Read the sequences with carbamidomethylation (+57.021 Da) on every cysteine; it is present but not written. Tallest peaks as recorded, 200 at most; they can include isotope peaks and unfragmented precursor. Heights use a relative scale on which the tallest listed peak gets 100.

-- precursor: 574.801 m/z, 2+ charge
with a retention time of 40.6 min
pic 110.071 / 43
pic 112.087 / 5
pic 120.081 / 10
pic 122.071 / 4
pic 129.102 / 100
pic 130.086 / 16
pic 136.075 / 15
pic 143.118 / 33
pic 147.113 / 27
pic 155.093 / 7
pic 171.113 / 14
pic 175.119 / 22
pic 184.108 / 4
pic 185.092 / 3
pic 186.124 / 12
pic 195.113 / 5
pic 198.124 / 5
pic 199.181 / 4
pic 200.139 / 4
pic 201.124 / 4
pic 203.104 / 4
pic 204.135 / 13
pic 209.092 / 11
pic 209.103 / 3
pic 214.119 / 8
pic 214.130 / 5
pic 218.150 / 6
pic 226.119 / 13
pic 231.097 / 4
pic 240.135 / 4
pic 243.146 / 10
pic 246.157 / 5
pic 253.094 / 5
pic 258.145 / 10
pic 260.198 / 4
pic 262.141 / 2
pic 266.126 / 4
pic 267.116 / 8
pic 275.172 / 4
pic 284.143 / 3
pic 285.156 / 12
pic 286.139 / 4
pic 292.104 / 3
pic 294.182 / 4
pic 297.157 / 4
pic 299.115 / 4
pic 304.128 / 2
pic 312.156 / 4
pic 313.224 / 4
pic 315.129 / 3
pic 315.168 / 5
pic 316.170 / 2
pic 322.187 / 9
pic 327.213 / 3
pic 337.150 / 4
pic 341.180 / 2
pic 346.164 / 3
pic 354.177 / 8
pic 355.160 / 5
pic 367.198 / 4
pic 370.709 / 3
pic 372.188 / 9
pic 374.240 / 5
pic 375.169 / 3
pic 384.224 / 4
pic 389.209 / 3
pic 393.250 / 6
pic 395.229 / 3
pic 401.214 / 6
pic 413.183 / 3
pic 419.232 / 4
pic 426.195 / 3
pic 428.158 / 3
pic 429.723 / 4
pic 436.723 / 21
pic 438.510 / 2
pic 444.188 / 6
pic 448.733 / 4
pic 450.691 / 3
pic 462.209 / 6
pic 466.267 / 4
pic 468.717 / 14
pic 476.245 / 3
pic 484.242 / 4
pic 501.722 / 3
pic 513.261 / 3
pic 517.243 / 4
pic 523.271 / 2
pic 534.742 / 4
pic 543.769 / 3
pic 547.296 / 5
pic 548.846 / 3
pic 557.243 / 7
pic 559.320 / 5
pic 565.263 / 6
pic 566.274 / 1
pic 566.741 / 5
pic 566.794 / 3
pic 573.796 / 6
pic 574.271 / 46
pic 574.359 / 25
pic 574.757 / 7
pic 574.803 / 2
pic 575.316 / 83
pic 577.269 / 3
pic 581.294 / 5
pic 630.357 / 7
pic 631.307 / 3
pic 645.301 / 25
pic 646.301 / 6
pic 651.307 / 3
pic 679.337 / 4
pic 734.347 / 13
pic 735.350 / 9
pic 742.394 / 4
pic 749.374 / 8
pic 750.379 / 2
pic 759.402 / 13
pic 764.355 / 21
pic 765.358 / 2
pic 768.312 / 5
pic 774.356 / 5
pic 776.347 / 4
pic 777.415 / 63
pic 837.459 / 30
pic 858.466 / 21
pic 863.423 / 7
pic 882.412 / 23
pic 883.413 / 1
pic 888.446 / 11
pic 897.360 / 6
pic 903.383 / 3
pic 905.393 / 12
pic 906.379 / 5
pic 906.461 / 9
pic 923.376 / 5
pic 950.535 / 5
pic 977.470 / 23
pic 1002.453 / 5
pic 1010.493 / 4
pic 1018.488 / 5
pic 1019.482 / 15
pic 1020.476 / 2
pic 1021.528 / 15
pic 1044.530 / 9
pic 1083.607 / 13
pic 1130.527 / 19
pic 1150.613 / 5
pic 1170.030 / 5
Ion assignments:
129.102: y1-H2O
777.415: y7
147.113: y1
130.086: y1-NH3
226.119: b2-NH3
759.402: y7-H2O
888.446: y8-H2O
243.146: b2
120.081: imm. F
906.461: y8
372.188: b3
354.177: b3-H2O
581.294: y5
355.160: b3-NH3
466.267: y4
294.182: y2
389.209: y7(2+)
395.229: y3
574.803: prec(2+)
Possible peptides:
1) NKEPVDATFK [0.99]
Molecular formula: C51H81N13O17 | Monoisotopic mass: 1147.5873 Da | Share of listed intensity explained: 23% | Cleavages seen: 7 of 9 | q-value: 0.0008 | Precursor neutral mass: 1147.587 Da | Residues the ladder does not order: N1-K2, P4-V5

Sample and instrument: The digest was prepared with trypsin. Recorded on Orbitrap Exploris 480.